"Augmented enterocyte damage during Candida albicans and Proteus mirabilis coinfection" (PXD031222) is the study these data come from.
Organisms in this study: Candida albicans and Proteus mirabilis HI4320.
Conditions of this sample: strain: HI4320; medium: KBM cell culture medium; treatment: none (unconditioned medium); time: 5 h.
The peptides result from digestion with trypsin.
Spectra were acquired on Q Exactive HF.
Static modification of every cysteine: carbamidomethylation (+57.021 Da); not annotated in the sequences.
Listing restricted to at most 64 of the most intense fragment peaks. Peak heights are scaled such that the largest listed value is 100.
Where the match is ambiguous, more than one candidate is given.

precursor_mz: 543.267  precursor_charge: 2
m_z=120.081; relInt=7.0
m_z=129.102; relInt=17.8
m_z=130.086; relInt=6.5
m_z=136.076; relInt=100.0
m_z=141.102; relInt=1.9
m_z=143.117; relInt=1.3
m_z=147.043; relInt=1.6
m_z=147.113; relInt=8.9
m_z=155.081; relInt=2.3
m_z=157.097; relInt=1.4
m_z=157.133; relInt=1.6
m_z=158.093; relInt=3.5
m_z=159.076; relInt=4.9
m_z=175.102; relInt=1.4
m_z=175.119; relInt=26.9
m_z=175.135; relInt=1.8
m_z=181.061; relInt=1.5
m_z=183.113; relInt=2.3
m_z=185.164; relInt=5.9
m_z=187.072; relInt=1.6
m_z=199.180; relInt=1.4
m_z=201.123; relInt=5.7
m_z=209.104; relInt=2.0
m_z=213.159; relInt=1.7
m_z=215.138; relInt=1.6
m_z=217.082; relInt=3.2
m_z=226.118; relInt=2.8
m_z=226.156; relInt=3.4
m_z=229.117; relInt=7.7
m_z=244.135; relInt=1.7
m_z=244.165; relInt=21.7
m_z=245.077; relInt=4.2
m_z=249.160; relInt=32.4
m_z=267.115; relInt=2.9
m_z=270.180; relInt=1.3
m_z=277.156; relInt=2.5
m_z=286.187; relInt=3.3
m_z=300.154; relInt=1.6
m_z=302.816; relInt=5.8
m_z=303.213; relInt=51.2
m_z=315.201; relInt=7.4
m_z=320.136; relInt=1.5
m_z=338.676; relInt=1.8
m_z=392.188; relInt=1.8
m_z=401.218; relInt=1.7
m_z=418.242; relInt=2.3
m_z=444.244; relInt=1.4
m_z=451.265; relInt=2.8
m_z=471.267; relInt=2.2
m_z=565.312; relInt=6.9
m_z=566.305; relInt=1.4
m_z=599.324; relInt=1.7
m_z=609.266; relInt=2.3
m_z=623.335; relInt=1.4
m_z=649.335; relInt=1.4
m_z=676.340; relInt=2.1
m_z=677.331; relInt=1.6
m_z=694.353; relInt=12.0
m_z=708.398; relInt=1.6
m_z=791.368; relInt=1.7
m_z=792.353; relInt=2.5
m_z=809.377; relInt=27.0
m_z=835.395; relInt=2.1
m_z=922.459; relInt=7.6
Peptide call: YLDEFDKR (firm, 99%)
Mods: none
Elemental formula: C49H72N12O16
Calculated mass: 1084.5189 Da
Observed mass: 1084.519 Da
Order taken from the database: none
Fragment ions:
120.081 immonium F
136.076 immonium Y
158.093 y1-NH3
175.119 y1
201.123 internal LD-CO
217.082 internal DE-CO
229.117 internal LD
245.077 internal DE
249.160 a2
277.156 b2
286.187 y2-NH3
303.213 y2
338.676 y5-H2O^2+
392.188 b3
401.218 y3-NH3
418.242 y3
565.312 y4
676.340 y5-H2O
677.331 y5-NH3
694.353 y5
791.368 y6-H2O
792.353 y6-NH3
809.377 y6
922.459 y7